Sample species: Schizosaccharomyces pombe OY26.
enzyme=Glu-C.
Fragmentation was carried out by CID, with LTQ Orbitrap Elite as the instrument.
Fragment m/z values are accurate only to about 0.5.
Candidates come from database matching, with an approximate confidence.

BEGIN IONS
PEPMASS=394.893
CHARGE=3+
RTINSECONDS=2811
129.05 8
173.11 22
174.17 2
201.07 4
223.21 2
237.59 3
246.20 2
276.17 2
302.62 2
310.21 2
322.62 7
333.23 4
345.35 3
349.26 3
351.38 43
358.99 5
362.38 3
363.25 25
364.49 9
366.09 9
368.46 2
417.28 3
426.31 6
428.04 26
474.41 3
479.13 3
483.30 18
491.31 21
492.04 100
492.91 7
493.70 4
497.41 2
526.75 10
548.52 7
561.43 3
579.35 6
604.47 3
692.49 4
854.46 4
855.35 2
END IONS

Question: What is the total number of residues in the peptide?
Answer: 10 residues long.

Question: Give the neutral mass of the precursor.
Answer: The expression (m/z − 1.00728) × 3 evaluates to 1181.657 Da.

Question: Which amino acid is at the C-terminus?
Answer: It is methionine (M).

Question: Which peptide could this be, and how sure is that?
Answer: SLKSYIKGRM, probability 0.99

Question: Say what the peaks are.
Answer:
492.04  y8(2+)
428.04  y7(2+)
363.25  y3
173.11  a2
491.31  y4
366.09  y9(3+)
548.52  y9(2+)
579.35  b5
201.07  b2
854.46  y7
692.49  b6
604.47  y5
561.43  b5-H2O
246.20  y4(2+)
855.35  y7 iso1

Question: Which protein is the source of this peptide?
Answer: 3,4-dihydroxy-2-butanone 4-phosphate synthase (SPBC23E6.06c, O60181), residues 195 to 204.